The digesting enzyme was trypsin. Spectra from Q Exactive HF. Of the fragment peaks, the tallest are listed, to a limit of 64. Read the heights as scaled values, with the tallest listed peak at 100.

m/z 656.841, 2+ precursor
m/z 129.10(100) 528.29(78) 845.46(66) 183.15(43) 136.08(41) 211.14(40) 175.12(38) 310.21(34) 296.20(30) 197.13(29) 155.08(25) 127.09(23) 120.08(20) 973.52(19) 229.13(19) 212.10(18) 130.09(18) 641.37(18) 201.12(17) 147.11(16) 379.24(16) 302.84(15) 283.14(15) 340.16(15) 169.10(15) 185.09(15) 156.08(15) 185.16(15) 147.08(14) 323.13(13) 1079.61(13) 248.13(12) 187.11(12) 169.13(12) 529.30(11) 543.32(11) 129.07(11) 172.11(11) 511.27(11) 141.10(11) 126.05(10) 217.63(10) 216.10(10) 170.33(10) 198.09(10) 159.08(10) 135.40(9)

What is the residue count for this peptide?
It has 13 residues.

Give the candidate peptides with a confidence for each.
- GPGQQGFIPAGQR 99%

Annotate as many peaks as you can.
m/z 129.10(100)[?] 528.29(78)[y5] 845.46(66)[y8] 183.15(43)[?] 136.08(41)[?] 211.14(40)[?] 175.12(38)[y1] 310.21(34)[?] 296.20(30)[?] 197.13(29)[?] 155.08(25)[b2] 127.09(23)[a2] 120.08(20)[imm F] 973.52(19)[y9] 229.13(19)[?] 212.10(18)[b3] 130.09(18)[?] 641.37(18)[y6] 201.12(17)[?] 147.11(16)[?] 379.24(16)[?] 302.84(15)[?] 283.14(15)[PGQ internal] 340.16(15)[b4] 169.10(15)[?] 185.09(15)[?] 156.08(15)[?] 185.16(15)[?] 147.08(14)[?] 323.13(13)[b4-NH3] 1079.61(13)[?] 248.13(12)[?] 187.11(12)[?] 169.13(12)[?] 529.30(11)[?] 543.32(11)[?] 129.07(11)[?] 172.11(11)[?] 511.27(11)[y5-NH3] 141.10(11)[?] 126.05(10)[?] 217.63(10)[?] 216.10(10)[?] 170.33(10)[?] 198.09(10)[?] 159.08(10)[?] 135.40(9)[?]